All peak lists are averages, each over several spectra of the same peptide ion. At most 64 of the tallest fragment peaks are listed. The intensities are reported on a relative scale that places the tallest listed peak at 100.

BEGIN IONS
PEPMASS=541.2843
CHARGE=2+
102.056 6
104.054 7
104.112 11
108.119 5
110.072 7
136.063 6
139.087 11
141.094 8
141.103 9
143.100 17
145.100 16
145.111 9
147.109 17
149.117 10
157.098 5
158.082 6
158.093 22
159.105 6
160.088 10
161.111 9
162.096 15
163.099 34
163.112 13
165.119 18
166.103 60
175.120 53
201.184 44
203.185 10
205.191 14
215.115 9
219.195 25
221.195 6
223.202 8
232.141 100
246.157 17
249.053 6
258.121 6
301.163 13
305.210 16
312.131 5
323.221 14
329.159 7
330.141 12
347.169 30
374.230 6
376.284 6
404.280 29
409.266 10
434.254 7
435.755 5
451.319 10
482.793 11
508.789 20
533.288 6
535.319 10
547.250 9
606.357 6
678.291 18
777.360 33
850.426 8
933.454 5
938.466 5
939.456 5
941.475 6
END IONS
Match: [iTRAQ8plex]-VMAEN[Deamidated]GR (0.99)
PTMs: an iTRAQ 8-plex tag on the N-terminus and deamidation on N5
Molecular formula: C37[13C]7H76N13[15N]O15S
Theoretical neutral mass: 1080.5540 Da
Share of listed intensity explained: 37%
Backbone bonds with an ion: 6 of 6
Protein: ATP synthase subunit delta (atpH, P0ABA4)
Taxon: Escherichia coli
Peak labels: 232.141 y2, 175.120 y1, 347.169 y3, 404.280 b1, 158.093 y1-NH3, 678.291 y6, 305.210 tag ion, 330.141 y3-NH3, 535.319 b2, 547.250 y5, 215.115 y2-NH3, 850.426 b5, 104.054 Imm-M, 329.159 y3-H2O, 376.284 a1, 606.357 b3, 102.056 Imm-E

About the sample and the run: Sample origin: Escherichia coli. The data were collected using HCD fragmentation.